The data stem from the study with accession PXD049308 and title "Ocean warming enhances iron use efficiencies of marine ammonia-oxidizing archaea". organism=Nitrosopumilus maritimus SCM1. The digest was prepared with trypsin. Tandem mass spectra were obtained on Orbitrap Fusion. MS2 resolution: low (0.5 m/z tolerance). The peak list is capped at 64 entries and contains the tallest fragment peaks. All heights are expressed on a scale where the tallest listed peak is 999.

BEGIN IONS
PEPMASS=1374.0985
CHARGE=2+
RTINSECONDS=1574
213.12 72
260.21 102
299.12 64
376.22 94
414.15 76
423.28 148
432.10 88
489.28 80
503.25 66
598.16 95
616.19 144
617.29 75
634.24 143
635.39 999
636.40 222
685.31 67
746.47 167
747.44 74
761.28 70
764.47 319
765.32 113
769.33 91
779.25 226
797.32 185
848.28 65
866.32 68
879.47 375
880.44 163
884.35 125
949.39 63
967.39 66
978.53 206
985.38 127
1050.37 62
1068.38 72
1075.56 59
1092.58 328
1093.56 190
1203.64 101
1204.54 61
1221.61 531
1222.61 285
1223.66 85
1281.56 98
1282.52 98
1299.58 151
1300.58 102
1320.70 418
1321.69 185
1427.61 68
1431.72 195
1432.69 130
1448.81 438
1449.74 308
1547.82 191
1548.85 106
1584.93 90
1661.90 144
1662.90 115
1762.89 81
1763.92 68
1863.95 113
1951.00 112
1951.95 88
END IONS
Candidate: SDDGGSDYSTTNVQVENVDEPDYLK
Probability: 0.99
Next best: none in contention
Modified residues: none
Precursor error: +3.5 ppm
Share of listed intensity explained: 88%
Backbone bonds with an ion: 17 of 24
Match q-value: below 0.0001
Precursor neutral mass: 2746.182 Da
Order taken from the database: S1-G5, S6-D7, P21-D22, L24-K25
Matched peaks: 260.21 y2, 414.15 b5-H2O, 423.28 y3, 432.10 b5, 616.19 b7-H2O, 634.24 b7, 635.39 y5, 636.40 y5 M+1, 746.47 y6-H2O, 764.47 y6, 765.32 y6 M+1, 769.33 a8, 779.25 b8-H2O, 797.32 b8, 866.32 b9-H2O, 879.47 y7, 880.44 y7 M+1, 884.35 b9, 967.39 b10-H2O, 978.53 y8, 985.38 b10, 1068.38 b11-H2O, 1075.56 y9-NH3, 1092.58 y9, 1093.56 y9 M+1, 1203.64 y10-H2O, 1221.61 y10, 1222.61 y10 M+1, 1281.56 b13-H2O, 1282.52 b13-NH3, 1299.58 b13, 1300.58 b13 M+1, 1320.70 y11, 1321.69 y11 M+1, 1427.61 b14, 1431.72 y12-NH3, 1432.69 y12-NH3 M+1, 1448.81 y12, 1449.74 y12 M+1, 1547.82 y13, 1548.85 y13 M+1, 1661.90 y14, 1662.90 y14 M+1, 1762.89 y15, 1763.92 y15 M+1, 1863.95 y16, 1951.00 y17, 1951.95 y17 M+1